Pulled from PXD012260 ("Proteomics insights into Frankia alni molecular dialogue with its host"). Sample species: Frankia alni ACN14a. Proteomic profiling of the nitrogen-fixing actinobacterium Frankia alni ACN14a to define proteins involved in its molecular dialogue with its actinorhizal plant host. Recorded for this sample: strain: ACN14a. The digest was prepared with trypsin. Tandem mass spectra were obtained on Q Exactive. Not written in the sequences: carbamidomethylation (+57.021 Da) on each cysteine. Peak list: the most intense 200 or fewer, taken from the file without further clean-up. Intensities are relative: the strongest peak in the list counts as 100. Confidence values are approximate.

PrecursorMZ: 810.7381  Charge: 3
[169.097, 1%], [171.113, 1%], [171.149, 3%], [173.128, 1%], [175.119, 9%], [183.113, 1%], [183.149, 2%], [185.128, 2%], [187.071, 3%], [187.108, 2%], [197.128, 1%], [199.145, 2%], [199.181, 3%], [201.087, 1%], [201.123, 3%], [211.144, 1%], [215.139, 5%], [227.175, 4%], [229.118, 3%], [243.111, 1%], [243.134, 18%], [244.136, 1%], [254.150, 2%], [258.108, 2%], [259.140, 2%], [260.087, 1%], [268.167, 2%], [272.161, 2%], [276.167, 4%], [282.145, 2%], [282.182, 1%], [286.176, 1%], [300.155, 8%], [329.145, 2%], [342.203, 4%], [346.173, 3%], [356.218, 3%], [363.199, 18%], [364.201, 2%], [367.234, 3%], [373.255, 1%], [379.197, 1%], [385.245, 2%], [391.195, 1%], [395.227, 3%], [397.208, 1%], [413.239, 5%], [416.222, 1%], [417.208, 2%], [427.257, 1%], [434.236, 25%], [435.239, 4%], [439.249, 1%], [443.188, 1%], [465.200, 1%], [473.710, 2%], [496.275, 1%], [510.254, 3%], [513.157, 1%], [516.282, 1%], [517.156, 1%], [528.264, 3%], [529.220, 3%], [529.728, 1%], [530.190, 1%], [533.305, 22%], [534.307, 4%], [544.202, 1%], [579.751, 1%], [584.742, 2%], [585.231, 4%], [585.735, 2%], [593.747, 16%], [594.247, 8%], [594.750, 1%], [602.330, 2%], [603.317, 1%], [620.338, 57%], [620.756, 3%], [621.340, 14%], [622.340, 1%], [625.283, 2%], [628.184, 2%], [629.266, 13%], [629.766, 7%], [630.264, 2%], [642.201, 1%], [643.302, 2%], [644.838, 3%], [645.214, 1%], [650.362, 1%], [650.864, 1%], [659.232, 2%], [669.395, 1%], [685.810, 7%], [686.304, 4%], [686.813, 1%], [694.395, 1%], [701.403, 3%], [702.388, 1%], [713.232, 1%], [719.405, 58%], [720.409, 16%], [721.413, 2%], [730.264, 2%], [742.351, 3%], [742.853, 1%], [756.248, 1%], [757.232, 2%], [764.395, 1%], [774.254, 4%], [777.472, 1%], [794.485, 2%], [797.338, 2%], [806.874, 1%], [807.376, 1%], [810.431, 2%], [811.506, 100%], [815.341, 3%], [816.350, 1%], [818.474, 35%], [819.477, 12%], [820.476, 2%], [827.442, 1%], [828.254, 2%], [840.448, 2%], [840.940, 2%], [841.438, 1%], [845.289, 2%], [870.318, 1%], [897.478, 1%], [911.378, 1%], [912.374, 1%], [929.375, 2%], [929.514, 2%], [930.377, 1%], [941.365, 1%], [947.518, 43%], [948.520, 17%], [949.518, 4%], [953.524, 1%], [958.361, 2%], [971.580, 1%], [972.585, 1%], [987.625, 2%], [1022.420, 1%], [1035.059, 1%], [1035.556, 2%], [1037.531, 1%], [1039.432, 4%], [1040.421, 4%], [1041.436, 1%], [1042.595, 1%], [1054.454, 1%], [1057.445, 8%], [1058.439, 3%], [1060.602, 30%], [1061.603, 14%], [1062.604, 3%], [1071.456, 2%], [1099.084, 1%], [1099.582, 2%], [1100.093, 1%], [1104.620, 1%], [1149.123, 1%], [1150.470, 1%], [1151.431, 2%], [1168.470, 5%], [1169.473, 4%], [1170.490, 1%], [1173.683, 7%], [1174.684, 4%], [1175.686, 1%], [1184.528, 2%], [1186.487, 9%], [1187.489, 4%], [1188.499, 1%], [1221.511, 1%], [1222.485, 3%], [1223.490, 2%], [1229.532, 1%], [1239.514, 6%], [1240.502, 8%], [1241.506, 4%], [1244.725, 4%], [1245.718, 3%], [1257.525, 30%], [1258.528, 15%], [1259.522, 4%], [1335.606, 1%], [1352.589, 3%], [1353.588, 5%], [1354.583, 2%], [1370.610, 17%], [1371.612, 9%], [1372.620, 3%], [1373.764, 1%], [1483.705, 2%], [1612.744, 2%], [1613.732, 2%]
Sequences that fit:
- EGLLDDGDNQEAILEVVSVASTR, 0.99
Modifications: none
Theoretical neutral mass: 2429.1922 Da
Mass error: +0.1 ppm
Matched intensity: 70%
Cleavages seen: 18 of 22
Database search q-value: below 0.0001
Order taken from the database: E1-G2, D6-D8, N9-Q10
What each peak is: VS-H2O internal (169.10); GL internal (171.11); VV-CO internal (171.15); y_1 (175.12); AI internal (185.13); b_2 (187.07); VS internal (187.11); VV internal (199.15); LL-CO internal (199.18); EA internal (201.09); LD-CO internal (201.12); LE-CO internal (215.14); LL internal (227.18); LD internal (229.12); NQ internal (243.11); LE internal (243.13); LE internal M+1 (244.14); QE internal (258.11); y_2-NH3 (259.14); VVS-H2O internal (268.17); a_3 (272.16); y_2 (276.17); b_3-H2O (282.15); VVS internal (286.18); b_3 (300.16); QEA internal (329.15); LLD internal (342.20); y_3-NH3 (346.17); ILE internal (356.22); y_3 (363.20); y_3 M+1 (364.20); a_4 (385.25); b_4-H2O (395.23); b_4 (413.24); y_4-H2O (416.22); y_4-NH3 (417.21); EAIL internal (427.26); y_4 (434.24); y_4 M+1 (435.24); NQEA internal (443.19); b_5-H2O (510.25); y_5-NH3 (516.28); b_5 (528.26); y_5 (533.31); y_5 M+1 (534.31); y_6-H2O (602.33); y_6 (620.34); y_6 M+1 (621.34); y_6 M+2 (622.34); b_6-H2O (625.28); y_7 (719.41); y_7 M+1 (720.41); y_7 M+2 (721.41); b_8-H2O (797.34); b_8 (815.34); b_8 M+1 (816.35); y_8 (818.47); y_8 M+1 (819.48); y_8 M+2 (820.48); b_9-H2O (911.38); b_9-H2O M+1 (912.37); y_9-H2O (929.51); y_9 (947.52); y_9 M+1 (948.52); y_9 M+2 (949.52); b_10-H2O (1039.43); b_10-NH3 (1040.42); y_10-H2O (1042.60); b_10 (1057.45); b_10 M+1 (1058.44); y_10 (1060.60); y_10 M+1 (1061.60); y_10 M+2 (1062.60); b_11-H2O (1168.47); b_11-H2O M+1 (1169.47); y_11 (1173.68); y_11 M+1 (1174.68); y_11 M+2 (1175.69); b_11 (1186.49); b_11 M+1 (1187.49); b_11 M+2 (1188.50); a_12 (1229.53); b_12-H2O (1239.51); b_12-NH3 (1240.50); b_12-NH3 M+1 (1241.51); y_12 (1244.73); y_12 M+1 (1245.72); b_12 (1257.53); b_12 M+1 (1258.53); b_12 M+2 (1259.52); b_13-H2O (1352.59); b_13-NH3 (1353.59); b_13-NH3 M+1 (1354.58); b_13 (1370.61); b_13 M+1 (1371.61); b_13 M+2 (1372.62); y_13 (1373.76); b_14 (1483.71); b_15 (1612.74)